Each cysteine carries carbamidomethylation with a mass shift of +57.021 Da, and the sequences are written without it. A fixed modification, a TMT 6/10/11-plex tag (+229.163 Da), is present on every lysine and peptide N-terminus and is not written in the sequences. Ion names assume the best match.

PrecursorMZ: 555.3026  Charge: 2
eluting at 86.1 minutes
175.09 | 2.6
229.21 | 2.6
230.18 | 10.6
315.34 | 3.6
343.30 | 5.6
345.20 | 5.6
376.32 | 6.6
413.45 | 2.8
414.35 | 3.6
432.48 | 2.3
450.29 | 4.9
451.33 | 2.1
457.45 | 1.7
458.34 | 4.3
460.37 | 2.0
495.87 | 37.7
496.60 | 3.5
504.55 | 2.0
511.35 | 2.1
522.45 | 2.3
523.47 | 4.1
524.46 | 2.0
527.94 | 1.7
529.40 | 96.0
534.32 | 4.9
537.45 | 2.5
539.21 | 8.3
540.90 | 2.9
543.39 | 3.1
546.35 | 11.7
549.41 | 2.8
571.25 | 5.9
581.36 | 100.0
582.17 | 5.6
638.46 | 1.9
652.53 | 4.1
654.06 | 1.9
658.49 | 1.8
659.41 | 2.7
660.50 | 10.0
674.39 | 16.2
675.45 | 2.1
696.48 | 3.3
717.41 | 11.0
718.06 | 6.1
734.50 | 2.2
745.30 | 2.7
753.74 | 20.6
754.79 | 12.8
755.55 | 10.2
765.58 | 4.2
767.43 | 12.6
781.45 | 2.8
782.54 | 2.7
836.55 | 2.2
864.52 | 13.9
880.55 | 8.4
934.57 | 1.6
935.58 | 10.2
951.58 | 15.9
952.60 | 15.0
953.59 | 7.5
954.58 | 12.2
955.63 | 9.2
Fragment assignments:
175.09 y1
450.29 y4
581.36 y5
696.48 y6
767.43 y7
343.30 b1
414.35 b2
529.40 b3
660.50 b4
717.41 b5
864.52 b6
935.58 b7
229.21 y2-17
376.32 y3-17
511.35 b3-18
315.34 a1
836.55 a6
546.35 prec-18^2
582.17 y5 13C
Plausible peptides:
1. IADMGFAR | very high, 99%
Modifications: only the fixed ones; Molecular formula: C46[13C]4H81N12[15N]O13S; Calculated mass: 1108.5902 Da; Error: +0.4 ppm; Share of listed intensity explained: 52%; Backbone bonds with an ion: 7 of 7; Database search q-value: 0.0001; Measured neutral mass: 1108.591 Da; Order not fixed by the main ion series: none

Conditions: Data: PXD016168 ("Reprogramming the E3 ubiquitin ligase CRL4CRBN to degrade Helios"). In terms of species, the sample is from Homo sapiens. Conditions of this sample: run type: fraction series; strain: Jurkat; material: cells; health: T-cell acute lymphoblastic leukemia cell line; time: 4 hours; tmt channels: vehicle (DMSO) x3, ALV1 1 µM, ALV2 1 µM; fraction: 19. Digestion was done with trypsin. Data were collected with CID fragmentation on Orbitrap Fusion Lumos. Fragment masses are of low resolution, good to about 0.5 m/z.